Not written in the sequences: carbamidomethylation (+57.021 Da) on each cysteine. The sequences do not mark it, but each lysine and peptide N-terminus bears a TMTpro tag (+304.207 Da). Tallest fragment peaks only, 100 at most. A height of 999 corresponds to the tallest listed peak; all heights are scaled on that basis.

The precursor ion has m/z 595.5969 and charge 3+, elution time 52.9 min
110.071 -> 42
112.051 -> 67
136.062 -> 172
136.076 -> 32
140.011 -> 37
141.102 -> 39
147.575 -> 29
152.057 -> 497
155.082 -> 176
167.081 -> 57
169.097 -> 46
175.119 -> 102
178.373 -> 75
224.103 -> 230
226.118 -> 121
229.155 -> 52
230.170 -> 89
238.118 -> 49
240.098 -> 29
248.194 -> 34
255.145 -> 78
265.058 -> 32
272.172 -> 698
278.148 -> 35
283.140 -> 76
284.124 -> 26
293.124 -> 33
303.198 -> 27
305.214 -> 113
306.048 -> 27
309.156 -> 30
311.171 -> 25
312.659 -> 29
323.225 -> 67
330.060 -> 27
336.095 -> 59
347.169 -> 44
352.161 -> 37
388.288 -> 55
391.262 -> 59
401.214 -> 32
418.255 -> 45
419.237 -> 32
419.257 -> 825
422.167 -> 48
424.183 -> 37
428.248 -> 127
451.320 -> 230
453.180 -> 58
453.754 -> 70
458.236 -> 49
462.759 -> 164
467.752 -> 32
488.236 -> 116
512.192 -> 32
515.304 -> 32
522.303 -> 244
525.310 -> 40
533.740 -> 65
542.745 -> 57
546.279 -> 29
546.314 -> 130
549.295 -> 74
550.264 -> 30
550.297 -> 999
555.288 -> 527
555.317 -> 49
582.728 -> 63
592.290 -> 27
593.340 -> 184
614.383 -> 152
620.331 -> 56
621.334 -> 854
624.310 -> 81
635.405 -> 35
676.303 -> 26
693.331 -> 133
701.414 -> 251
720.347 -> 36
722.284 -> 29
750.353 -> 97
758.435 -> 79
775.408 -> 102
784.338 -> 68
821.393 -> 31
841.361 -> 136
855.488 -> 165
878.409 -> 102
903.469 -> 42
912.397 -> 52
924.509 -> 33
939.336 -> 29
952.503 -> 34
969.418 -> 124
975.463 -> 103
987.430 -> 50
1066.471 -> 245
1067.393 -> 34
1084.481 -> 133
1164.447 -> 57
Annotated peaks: 175.12 = y1 | 272.17 = y2 | 401.21 = y3 | 458.24 = y4 | 555.29 = y5 | 278.15 = y5(2+) | 722.28 = y6 | 939.34 = y8 | 1067.39 = y10 | 1164.45 = y11 | 582.73 = y11(2+) | 419.26 = b1 | 550.30 = b2 | 621.33 = b3 | 775.41 = b5 | 903.47 = b7 | 255.15 = y2-NH3 | 624.31 = y6-H3PO4 | 312.66 = y6-H3PO4(2+) | 784.34 = y7-H3PO4 | 841.36 = y8-H3PO4 | 912.40 = y9-H3PO4 | 969.42 = y10-H3PO4 | 1066.47 = y11-H3PO4 | 533.74 = y11-H3PO4(2+) | 391.26 = a1 | 522.30 = a2 | 593.34 = a3 | 141.10 = AP-CO internal | 155.08 = PG internal | 169.10 = AP internal | 226.12 = APG internal | 265.06 = S(ph)P internal | 283.14 = PGAG internal | 284.12 = PGE internal | 305.21 = whole tag
Top hit: NMAPGAGCS(ph)PGEPR
Est. probability: 0.99
Modified residues: phosphorylation on S9
Formula: C63[13C]7H115N20[15N]2O26PS2
Calculated mass: 1783.7707 Da
Mass error: -1.0 ppm
Bond coverage: 13 of 13
From protein: 182 kDa tankyrase-1-binding protein (Tnks1bp1, P58871)
Residues: 1282-1295
Measured neutral mass: 1783.769 Da
Order not fixed by the main ion series: none

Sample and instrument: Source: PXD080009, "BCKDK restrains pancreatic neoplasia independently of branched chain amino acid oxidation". The sample analysed here came from Mus musculus. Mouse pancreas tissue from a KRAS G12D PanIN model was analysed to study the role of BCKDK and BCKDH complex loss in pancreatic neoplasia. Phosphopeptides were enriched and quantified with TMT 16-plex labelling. Conditions of this sample: material: pancreas tissue; extract: phosphopeptide enrichment (Fe-NTA). Proteolysis: trypsin. The mass spectrometer used was Orbitrap Fusion Lumos, with HCD as the fragmentation method.